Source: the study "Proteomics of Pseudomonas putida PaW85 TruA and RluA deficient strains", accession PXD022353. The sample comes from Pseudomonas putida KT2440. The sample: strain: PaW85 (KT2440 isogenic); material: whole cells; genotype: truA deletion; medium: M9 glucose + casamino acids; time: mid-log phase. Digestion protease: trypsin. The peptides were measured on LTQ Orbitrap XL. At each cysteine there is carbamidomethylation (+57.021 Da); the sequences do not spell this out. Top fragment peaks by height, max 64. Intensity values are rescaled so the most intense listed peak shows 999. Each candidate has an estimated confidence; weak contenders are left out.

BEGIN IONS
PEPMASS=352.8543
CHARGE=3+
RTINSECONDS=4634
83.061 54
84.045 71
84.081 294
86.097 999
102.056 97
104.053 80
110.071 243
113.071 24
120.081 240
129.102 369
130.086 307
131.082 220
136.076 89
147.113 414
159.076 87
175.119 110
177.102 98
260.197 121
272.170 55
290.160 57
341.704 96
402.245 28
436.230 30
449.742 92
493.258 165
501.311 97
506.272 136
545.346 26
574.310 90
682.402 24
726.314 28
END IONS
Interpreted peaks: y1 at 147.113, y2 at 260.197, y4 at 545.346, y5 at 682.402, y5^2+ at 341.704, y7^2+ at 449.742, y8^2+ at 493.258, b2 at 159.076, y1-H2O at 129.102, y1-NH3 at 130.086, a2 at 131.082, imm. E-H2O at 84.045, imm. K-NH3 at 84.081, imm. L/I at 86.097, imm. E at 102.056, imm. H at 110.071
First choice: ASSEHWVLK
Confidence: high
Runners-up: none in contention
Molecular formula: C48H73N13O14 | Precursor mass error: +1.0 ppm | Matched intensity: 75% | Bond coverage: 6 of 8 | Organism: Pseudomonas putida | Neutral mass: 1055.541 Da